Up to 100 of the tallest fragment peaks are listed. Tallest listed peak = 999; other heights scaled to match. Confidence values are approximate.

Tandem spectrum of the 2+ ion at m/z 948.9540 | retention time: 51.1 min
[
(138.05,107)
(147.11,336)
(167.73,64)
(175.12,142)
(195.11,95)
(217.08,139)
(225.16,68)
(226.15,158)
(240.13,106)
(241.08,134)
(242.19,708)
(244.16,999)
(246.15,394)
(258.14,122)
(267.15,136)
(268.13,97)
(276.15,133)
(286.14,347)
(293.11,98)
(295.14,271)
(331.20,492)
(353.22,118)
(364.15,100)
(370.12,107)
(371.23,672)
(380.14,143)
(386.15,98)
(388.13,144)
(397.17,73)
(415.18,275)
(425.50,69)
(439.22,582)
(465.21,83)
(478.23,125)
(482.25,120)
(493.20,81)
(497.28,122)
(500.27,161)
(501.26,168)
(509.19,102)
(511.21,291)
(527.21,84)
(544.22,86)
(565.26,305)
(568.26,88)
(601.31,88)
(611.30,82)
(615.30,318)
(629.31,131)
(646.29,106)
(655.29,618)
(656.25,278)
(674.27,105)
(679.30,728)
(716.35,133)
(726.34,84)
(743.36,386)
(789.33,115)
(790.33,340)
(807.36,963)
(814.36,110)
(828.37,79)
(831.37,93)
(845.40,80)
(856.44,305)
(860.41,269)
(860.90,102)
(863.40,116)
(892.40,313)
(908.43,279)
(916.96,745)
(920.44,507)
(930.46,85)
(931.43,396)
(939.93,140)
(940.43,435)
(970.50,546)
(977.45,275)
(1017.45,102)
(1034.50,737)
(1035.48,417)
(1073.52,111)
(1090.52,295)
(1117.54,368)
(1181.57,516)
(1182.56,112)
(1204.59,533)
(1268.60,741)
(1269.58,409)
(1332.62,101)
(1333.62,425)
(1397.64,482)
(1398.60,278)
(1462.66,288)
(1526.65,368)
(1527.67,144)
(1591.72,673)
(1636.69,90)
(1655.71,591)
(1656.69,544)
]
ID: LKEEESFNIQNSM(+15.99)SPK
How sure: 99%
Modifications: oxidation on M13
Elemental formula: C80H129N21O30S
Calculated mass: 1895.8935 Da
Precursor mass error: -0.0 ppm
Backbone bonds with an ion: 15 of 15
From protein: Chondroitin sulfate proteoglycan 5 (Cspg5, Q71M36)
Residues: 530-545
Neutral mass: 1895.893 Da
Residues whose order the peaks leave open: none
Assigned peaks:
y1+: 147.11
y2+: 244.16
y3+: 331.20
y4+: 478.23
y5+: 565.26
y6+: 679.30
y7+: 807.36
y8+: 920.44
y9+: 1034.50
y10+: 1181.57
y11+: 1268.60
y12+: 1397.64
y13+: 1526.65
y14+: 1655.71
y14++: 828.37
y15++: 892.40
b2+: 242.19
b3+: 371.23
b4+: 500.27
b5+: 629.31
b6+: 716.35
b7+: 863.40
b8+: 977.45
b9+: 1090.52
b11+: 1332.62
y2-H2O+: 226.15
y5-CH4SO+: 501.26
y6-CH4SO+: 615.30
y7-NH3+: 790.33
y8-CH4SO+: 856.44
y9-NH3+: 1017.45
y11-CH4SO+: 1204.59
y13-CH4SO+: 1462.66
y14-CH4SO+: 1591.72
y15-CH4SO++: 860.41
b2-NH3+: 225.16
b3-H2O+: 353.22
b4-H2O+: 482.25
b5-H2O+: 611.30
b7-H2O+: 845.40
b9-NH3+: 1073.52
b14-NH3+: 1636.69
precursor-CH4SO++: 916.96
precursor-H2O++: 939.93
precursor-NH3++: 940.43
int ES: 217.08
int KE-H2O: 240.13
int KE: 258.14
int EEE-H2O: 370.12
int EEE: 388.13

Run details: Sample species: Mus musculus. Experimental condition: material: whole brain; genotype: wild type (Grb2 fl/fl control). Proteins were subjected to digestion with trypsin. Spectra were recorded on Q Exactive Plus using HCD fragmentation.